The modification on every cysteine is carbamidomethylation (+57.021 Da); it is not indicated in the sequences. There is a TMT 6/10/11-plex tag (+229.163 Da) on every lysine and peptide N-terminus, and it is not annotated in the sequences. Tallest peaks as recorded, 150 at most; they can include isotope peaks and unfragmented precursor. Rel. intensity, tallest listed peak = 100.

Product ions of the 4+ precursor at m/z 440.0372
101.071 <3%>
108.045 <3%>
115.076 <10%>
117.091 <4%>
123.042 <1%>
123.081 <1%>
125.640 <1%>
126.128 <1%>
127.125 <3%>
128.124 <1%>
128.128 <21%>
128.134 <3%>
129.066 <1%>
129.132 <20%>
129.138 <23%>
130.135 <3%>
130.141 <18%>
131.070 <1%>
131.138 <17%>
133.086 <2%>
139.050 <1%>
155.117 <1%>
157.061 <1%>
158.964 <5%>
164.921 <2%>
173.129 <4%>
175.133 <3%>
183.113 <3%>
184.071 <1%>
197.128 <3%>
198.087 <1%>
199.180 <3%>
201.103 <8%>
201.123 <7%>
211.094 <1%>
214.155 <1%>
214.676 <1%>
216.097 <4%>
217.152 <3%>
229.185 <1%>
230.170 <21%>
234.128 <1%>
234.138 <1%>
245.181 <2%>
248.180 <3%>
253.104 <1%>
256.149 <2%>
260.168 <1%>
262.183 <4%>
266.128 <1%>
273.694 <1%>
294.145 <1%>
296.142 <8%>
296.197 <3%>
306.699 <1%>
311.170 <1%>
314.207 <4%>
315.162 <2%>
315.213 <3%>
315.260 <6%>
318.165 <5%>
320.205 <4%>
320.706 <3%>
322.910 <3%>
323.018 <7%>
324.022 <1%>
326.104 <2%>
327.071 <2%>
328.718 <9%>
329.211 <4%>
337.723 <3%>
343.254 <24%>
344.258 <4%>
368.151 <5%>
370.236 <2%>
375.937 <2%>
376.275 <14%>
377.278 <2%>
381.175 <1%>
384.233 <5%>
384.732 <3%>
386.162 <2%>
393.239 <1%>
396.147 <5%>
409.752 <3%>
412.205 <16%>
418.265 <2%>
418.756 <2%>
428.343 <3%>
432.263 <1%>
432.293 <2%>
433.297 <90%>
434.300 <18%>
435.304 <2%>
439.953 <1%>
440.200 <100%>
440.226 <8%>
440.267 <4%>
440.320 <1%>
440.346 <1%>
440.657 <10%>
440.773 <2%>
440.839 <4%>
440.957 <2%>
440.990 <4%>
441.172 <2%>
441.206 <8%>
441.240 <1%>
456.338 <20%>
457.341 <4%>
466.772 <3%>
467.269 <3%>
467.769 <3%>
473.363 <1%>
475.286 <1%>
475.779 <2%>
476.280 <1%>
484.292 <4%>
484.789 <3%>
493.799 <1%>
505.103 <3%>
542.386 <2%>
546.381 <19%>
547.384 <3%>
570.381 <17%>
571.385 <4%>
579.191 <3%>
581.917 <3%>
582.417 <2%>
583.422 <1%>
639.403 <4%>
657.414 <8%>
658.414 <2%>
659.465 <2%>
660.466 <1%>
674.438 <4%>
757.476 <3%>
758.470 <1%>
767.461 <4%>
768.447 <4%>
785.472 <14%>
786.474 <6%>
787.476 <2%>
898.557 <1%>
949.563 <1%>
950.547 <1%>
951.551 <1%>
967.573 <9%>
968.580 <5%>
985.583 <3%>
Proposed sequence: LINSQISLLIGK
Assignment confidence: confident, 99%
Formula: C75[13C]8H147N17[15N]2O21
Theoretical neutral mass: 1756.1228 Da
Precursor mass error: -1.8 ppm
Bonds covered: 11 of 11
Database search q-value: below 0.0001
Organism: Mus musculus
Explained peaks: 376.28 = y1+, 433.30 = y2+, 217.15 = y2++, 546.38 = y3+, 273.69 = y3++, 659.47 = y4+, 343.25 = b1+, 456.34 = b2+, 570.38 = b3+, 657.41 = b4+, 785.47 = b5+, 898.56 = b6+, 985.58 = b7+, 639.40 = b4-H2O+, 767.46 = b5-H2O+, 768.45 = b5-NH3+, 967.57 = b7-H2O+, 315.26 = a1+, 428.34 = a2+, 542.39 = a3+, 757.48 = a5+, 173.13 = int(IS-CO), 183.11 = int(IS-H2O), 198.09 = int(SQ-H2O), 201.12 = int(IS), 216.10 = int(SQ), 296.20 = int(ISL-H2O), 314.21 = int(ISL), 101.07 = imm Q, 230.17 = cleaved tag, 126.13 = reporter ion, 127.13 = reporter ion, 128.12 = reporter ion, 128.13 = reporter ion, 128.13 = reporter ion, 129.13 = reporter ion, 129.14 = reporter ion, 130.14 = reporter ion, 130.14 = reporter ion, 131.14 = reporter ion, 344.26 = b1+ isotope, 377.28 = y1+ isotope, 434.30 = y2+ isotope, 435.30 = y2+ 2nd isotope, 457.34 = b2+ isotope, 547.38 = y3+ isotope, 571.39 = b3+ isotope, 658.41 = b4+ isotope, 660.47 = y4+ isotope, 786.47 = b5+ isotope, 787.48 = b5+ 2nd isotope, 968.58 = b7-H2O+ isotope

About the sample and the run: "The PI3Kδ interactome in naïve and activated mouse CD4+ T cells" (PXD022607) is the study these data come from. Sample source (organism): Mus musculus. Sample conditions: material: CD4+ T cell blasts; extract: streptavidin affinity purification; mixed: p110δ-AviTag vs control pull-down, unstimulated vs TCR-stimulated. Protein digestion was performed with trypsin. Fragmentation by HCD; spectra measured on Q Exactive Plus.